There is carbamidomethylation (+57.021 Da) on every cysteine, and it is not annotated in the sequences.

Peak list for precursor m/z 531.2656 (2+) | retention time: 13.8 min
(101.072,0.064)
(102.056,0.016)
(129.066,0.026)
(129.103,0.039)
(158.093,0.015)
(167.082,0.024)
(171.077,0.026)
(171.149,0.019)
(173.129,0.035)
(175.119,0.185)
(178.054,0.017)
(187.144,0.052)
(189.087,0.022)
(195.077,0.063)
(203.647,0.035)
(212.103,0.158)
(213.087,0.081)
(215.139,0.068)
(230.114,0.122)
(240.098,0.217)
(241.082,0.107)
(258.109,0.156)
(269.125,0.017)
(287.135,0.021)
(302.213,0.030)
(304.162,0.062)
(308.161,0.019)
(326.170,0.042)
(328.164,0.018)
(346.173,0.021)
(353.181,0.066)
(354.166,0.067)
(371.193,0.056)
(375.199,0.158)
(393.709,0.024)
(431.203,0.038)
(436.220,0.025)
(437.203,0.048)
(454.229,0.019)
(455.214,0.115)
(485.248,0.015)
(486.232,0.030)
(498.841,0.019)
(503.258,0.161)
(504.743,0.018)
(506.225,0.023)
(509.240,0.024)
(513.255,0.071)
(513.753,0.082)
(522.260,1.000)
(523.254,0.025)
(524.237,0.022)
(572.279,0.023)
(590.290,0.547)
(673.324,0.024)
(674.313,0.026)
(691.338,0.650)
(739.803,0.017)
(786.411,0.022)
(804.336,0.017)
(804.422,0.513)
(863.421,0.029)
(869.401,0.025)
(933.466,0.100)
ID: QELTSQAER (99%)
PTMs: none
Explained intensity: 82%
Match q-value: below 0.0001
Organism: Homo sapiens
Neutral mass: 1060.517 Da
Order not shown by the fragments: none
Annotated peaks:
a1: 101.072
E immonium: 102.056
y1-NH3: 158.093
internal-TS-H2O: 171.077
y1: 175.119
internal-LT-CO: 187.144
internal-TS: 189.087
internal-LT: 215.139
a2: 230.114
b2-H2O: 240.098
b2-NH3: 241.082
b2: 258.109
y2-NH3: 287.135
y2: 304.162
y6++: 346.173
b3-H2O: 353.181
b3-NH3: 354.166
b3: 371.193
y3: 375.199
y7-H2O++: 393.709
b4-H2O: 454.229
b4-NH3: 455.214
y4-H2O: 485.248
y4-NH3: 486.232
y4: 503.258
p-H2O++: 522.260
y5-H2O: 572.279
y5: 590.290
y6-H2O: 673.324
y6-NH3: 674.313
y6: 691.338
y7-H2O: 786.411
y7: 804.422
b8-H2O: 869.401
y8: 933.466

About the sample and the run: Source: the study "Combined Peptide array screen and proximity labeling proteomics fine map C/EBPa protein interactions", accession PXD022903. Origin (species): Homo sapiens. Sample details: strain: NB4; material: cells; extract: neutravidin pulldown of biotinylated proteins; method: BioID, label-free DDA, Q Exactive HF-X. Protease: trypsin. Frag. method: HCD.